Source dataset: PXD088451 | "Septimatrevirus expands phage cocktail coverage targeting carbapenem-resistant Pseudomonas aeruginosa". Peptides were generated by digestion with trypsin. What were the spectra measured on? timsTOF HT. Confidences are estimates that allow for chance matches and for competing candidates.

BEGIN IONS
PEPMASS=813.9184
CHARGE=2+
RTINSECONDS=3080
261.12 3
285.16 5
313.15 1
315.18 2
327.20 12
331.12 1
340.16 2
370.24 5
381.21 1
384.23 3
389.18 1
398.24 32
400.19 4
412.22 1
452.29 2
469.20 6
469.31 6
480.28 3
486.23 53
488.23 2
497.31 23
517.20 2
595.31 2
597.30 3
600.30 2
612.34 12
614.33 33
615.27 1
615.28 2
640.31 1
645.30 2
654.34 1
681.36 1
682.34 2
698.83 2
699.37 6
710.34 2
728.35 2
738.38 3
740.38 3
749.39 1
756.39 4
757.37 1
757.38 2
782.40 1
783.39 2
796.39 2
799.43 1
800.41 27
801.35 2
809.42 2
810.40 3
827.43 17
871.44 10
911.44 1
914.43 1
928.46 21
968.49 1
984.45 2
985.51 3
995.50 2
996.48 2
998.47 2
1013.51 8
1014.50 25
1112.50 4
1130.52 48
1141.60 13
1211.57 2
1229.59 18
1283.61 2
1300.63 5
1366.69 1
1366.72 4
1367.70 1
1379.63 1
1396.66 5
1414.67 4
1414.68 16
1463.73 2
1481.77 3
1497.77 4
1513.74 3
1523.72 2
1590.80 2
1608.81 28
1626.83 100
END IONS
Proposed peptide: LVNAVDSGAWKPQNQ (confidence 0.99)
Mods: none; Elemental formula: C71H111N21O23; Error: +3.7 ppm; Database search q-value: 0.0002
Identified fragments: 261.12 y2, 285.16 internal VNA, 315.18 internal WK, 327.20 b3, 331.12 internal DSGA, 340.16 internal PQN, 370.24 a4, 381.21 b4-NH3, 384.23 internal VNAV, 389.18 y3, 398.24 b4, 400.19 internal NAVD, 469.20 y4-NH3, 469.31 a5, 480.28 b5-NH3, 486.23 y4, 497.31 b5, 595.31 b6-NH3, 597.30 y5-NH3, 612.34 b6, 614.33 y5, 681.36 b7-H2O, 682.34 b7-NH3, 698.83 y13-H2O 2+, 699.37 b7, 738.38 b8-H2O, 756.39 b8, 757.37 y14 2+, 799.43 a9, 800.41 y6, 809.42 b9-H2O, 810.40 b9-NH3, 827.43 b9, 871.44 y7, 911.44 y8-NH3, 928.46 y8, 985.51 a10, 995.50 b10-H2O, 996.48 b10-NH3, 998.47 y9-NH3, 1013.51 b10, 1130.52 y10, 1141.60 b11, 1211.57 y11-H2O, 1229.59 y11, 1300.63 y12, 1366.72 b13, 1396.66 y13-H2O, 1414.67 y13, 1463.73 b14-NH3, 1513.74 y14, 1626.83 p